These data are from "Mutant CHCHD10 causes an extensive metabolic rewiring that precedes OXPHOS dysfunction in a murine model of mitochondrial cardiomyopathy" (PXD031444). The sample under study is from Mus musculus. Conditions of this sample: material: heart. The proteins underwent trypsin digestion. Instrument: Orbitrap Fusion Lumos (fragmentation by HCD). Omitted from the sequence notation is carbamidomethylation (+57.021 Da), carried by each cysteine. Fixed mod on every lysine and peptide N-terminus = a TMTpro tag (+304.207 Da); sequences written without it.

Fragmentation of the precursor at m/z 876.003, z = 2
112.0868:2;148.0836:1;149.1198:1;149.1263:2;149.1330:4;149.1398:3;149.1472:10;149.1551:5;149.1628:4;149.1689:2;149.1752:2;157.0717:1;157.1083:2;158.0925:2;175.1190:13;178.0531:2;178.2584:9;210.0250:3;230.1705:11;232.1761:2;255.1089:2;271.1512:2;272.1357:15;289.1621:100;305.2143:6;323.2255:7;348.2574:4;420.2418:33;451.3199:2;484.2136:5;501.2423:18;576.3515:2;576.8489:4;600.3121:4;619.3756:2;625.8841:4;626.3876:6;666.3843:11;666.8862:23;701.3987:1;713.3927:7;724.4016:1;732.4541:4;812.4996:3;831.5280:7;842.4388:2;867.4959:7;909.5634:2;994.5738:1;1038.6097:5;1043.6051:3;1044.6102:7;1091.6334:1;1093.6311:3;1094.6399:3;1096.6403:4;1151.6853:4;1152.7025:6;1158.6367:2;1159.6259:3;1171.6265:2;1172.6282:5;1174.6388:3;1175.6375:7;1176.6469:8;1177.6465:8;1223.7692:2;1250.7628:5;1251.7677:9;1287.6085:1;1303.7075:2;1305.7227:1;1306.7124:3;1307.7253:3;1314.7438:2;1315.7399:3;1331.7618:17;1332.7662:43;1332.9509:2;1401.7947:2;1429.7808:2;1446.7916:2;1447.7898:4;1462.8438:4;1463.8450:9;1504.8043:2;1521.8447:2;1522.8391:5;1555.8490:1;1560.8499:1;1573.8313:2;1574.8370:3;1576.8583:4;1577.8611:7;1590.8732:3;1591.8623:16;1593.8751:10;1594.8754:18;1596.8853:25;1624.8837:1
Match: N(deam)GKELVPDNR
Est. probability: 0.99
Mods: deamidation on N1 | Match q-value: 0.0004 | Protein match: Myosin-binding protein C, cardiac-type (Mybpc3, O70468) | Protein positions: 576-585 | Species: Mus musculus | Neutral mass: 1749.991 Da | Residues whose order the peaks leave open: G2-K3, P7-D8
Fragment annotation:
  289.1621 y2
  420.2418 b1
  501.2423 y4
  1331.7618 y9
  272.1357 y2-NH3
  175.1190 y1
  666.3843 y9++
  713.3927 y6
  867.4959 prec-NH3++
  626.3876 b6++ isotope
  305.2143 whole tag
  1250.7628 b6
  484.2136 y4-NH3
  1038.6097 b4
  625.8841 b6++
  600.3121 y5
  1151.6853 b5
  1462.8438 b8
  732.4541 internal GKEL
  842.4388 y7
  576.3515 b5++
  158.0925 y1-NH3
  112.0868 immonium R-NH3
  271.1512 y2-H2O
  909.5634 b3
  157.1083 y1-H2O
  619.3756 internal GKE
  1314.7438 y9-NH3